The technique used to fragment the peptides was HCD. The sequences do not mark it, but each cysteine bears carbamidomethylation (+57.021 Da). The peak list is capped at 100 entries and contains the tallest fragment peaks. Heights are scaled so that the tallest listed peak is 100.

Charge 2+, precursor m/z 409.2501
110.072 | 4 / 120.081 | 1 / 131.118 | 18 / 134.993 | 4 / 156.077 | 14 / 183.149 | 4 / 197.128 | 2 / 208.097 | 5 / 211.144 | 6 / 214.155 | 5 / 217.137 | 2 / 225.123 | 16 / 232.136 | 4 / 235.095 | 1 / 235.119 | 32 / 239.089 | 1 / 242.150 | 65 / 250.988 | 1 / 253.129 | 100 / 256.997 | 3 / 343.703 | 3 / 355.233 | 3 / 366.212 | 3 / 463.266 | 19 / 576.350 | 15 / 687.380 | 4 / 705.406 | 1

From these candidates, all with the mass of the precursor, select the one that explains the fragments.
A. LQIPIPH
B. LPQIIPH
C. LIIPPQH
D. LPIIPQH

Selected: A, LQIPIPH. Number of matched b and y ions: 8 for A, 4 for B, 1 for C and 2 for D.

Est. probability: 0.99
Fragment ions:
| m/z | ion |
|---|---|
| 110.072 | immonium H |
| 156.077 | y1 |
| 183.149 | int(IP-28) |
| 211.144 | int(IP) |
| 214.155 | a2 |
| 225.123 | b2-17 |
| 232.136 | y4(2+) |
| 235.119 | y2-18 |
| 242.150 | b2 |
| 253.129 | y2 |
| 355.233 | b3 |
| 366.212 | y3 |
| 463.266 | y4 |
| 576.350 | y5 |
| 687.380 | y6-17 |